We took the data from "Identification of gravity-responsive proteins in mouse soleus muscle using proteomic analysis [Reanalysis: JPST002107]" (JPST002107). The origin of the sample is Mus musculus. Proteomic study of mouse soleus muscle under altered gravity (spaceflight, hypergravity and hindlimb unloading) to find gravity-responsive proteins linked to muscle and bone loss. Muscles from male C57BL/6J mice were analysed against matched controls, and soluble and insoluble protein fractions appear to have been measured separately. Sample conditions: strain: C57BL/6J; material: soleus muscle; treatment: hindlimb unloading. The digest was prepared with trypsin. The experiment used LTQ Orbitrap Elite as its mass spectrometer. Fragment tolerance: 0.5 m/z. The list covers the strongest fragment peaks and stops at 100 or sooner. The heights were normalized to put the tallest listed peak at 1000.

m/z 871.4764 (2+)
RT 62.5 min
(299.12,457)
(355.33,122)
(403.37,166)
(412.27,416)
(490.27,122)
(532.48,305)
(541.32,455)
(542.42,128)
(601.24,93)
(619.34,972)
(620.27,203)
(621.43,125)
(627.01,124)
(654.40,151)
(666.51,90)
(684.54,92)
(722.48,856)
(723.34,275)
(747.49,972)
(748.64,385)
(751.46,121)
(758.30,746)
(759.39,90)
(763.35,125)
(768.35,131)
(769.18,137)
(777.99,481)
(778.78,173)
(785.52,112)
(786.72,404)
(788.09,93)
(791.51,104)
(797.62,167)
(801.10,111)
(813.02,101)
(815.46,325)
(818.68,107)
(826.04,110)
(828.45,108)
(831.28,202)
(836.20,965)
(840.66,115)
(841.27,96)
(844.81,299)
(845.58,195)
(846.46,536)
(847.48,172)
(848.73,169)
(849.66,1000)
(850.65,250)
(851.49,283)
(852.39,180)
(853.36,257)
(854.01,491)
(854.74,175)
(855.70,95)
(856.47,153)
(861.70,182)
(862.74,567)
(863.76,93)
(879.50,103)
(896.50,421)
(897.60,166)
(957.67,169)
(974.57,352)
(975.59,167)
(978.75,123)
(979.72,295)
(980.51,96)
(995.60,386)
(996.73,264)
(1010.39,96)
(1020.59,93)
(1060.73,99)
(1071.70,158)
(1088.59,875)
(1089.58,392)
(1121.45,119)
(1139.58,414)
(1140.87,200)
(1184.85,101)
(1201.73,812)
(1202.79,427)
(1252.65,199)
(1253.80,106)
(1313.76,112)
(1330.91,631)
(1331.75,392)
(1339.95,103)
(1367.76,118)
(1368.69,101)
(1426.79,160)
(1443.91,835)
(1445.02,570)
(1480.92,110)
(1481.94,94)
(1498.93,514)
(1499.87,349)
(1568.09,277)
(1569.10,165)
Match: (+57.02)-IQLELNQVKSEIDR - 0.80
Neutral mass: 1740.938 Da
Peak annotations: 403.37 y3; 532.48 y4; 619.34 y5; 747.49 y6; 846.46 y7; 974.57 y8; 1088.59 y9; 1201.73 y10; 1330.91 y11; 1443.91 y12; 722.48 y12(2+); 786.72 y13(2+); 299.12 b2; 412.27 b3; 541.32 b4; 654.40 b5; 768.35 b6; 896.50 b7; 995.60 b8; 828.45 y7-H2O; 1426.79 y12-NH3; 751.46 b6-NH3; 879.50 b7-NH3; 862.74 precursor-H2O(2+); 542.42 b4 isotope; 620.27 y5 isotope; 748.64 y6 isotope; 847.48 y7 isotope; 897.60 b7 isotope; 975.59 y8 isotope; 996.73 b8 isotope; 1089.58 y9 isotope; 1202.79 y10 isotope; 1331.75 y11 isotope; 1445.02 y12 isotope